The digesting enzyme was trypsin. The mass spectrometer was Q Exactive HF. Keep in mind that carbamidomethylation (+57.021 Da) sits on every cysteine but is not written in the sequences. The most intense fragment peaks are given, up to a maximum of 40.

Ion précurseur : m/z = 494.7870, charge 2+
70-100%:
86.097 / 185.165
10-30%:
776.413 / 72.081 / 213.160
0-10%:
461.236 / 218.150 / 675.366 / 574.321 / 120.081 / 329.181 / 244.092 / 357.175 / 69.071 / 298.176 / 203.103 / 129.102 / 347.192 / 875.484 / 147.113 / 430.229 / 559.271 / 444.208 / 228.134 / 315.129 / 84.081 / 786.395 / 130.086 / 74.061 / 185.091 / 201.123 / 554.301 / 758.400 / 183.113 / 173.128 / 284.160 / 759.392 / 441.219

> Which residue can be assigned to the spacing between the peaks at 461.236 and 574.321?
Spacing 113.085 -> leucine or isoleucine (L/I), residue mass 113.084.

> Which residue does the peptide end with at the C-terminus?
Residue: lysine (K).

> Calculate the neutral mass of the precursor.
987.559 Da, which is the difference m/z − 1.00728 multiplied by 2.

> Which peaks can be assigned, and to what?
86.10 imm L/I, 185.17 a2, 776.41 y7, 72.08 imm V, 213.16 b2, 461.24 y4, 218.15 y2, 675.37 y6, 574.32 y5, 329.18 y3-H2O, 244.09 internal NE, 357.18 internal LNE, 203.10 internal TT, 129.10 y1-H2O, 347.19 y3, 875.48 y8, 147.11 y1, 430.23 internal TTLN, 444.21 y4-NH3, 228.13 internal LN, 315.13 internal NEA, 84.08 imm K-NH3, 130.09 y1-NH3, 74.06 imm T, 185.09 internal TT-H2O, 201.12 y2-NH3, 758.40 y7-H2O, 759.39 y7-NH3

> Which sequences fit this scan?
IVTTLNEAK - 0.99

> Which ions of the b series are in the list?
b2.

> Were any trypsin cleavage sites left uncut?
Missed sites: 0.

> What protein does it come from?
Triosephosphate isomerase (Q38IW8), residues 23 to 31 (shared; other genes: 5).